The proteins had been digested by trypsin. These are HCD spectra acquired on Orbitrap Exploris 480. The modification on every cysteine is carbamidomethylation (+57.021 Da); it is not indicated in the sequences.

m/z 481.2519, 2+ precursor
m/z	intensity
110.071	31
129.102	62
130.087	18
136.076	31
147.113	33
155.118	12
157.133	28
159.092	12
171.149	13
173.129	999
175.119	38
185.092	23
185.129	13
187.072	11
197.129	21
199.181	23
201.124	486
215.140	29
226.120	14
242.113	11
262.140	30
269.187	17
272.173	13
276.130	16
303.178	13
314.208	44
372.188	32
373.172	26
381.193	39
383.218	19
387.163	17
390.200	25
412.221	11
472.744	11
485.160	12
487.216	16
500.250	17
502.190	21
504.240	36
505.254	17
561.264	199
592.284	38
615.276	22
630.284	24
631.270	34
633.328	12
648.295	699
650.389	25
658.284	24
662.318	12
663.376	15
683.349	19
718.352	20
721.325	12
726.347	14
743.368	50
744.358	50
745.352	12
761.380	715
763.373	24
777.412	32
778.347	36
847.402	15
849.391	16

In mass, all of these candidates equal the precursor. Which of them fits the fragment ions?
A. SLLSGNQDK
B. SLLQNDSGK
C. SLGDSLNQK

It's A: SLLSGNQDK. The b and y ion matches total 10 for A, 6 for B and 5 for C.

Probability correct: 0.99
Peak assignments:
y1-H2O: 129.102
y1-NH3: 130.087
y1: 147.113
a2: 173.129
b2: 201.124
y2: 262.140
b3: 314.208
y3-H2O: 372.188
y3-NH3: 373.172
y7 2+: 381.193
int SGNQ: 387.163
y3: 390.200
y4-NH3: 487.216
y4: 504.240
y5: 561.264
y6-H2O: 630.284
y6-NH3: 631.270
y6: 648.295
y7-H2O: 743.368
y7-NH3: 744.358
y7: 761.380